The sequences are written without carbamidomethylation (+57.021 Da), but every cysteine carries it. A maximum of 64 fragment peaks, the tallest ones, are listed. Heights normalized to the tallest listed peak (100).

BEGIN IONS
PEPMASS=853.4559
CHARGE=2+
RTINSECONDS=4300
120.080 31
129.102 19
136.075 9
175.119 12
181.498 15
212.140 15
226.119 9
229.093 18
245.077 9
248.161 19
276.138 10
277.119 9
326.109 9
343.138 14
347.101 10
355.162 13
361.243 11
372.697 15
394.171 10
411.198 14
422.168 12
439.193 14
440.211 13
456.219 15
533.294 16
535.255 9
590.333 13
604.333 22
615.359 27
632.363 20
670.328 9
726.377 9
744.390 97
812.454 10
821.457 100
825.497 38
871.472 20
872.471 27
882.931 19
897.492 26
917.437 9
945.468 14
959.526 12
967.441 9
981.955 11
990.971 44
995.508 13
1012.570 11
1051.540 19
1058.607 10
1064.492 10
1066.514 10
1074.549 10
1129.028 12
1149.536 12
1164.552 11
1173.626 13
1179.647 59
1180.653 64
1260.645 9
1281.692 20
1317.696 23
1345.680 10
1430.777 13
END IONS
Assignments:
| m/z | ion |
|---|---|
| 248.161 | y2 |
| 361.243 | y3 |
| 533.294 | y5 |
| 632.363 | y6 |
| 959.526 | y9 |
| 1058.607 | y10 |
| 1260.645 | y12 |
| 1317.696 | y13 |
| 1430.777 | y14 |
| 276.138 | b2 |
| 1074.549 | b10 |
| 1173.626 | b11 |
| 1345.680 | b13 |
| 129.102 | y1-18 |
| 212.140 | b2-64 |
| 821.457 | precursor-64(2+) |
Interpretation: KM[+15.9949]LGSDVDLVVGDITK [probable]
Monoisotopic mass: 1704.8968 Da | Bonds covered: 9 of 15 | Observed mass: 1704.897 Da | Order taken from the database: K1-M2, S5-D6, D8-V10, G12-D13, T15-K16

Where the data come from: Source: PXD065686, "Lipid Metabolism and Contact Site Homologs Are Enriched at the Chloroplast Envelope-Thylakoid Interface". Derived from Lathyrus oleraceus. Recorded for this sample: material: chloroplast membrane fraction; extract: sucrose gradient membrane fraction, in-gel tryptic digest. Proteolysis was carried out with trypsin. Measured on Orbitrap Eclipse.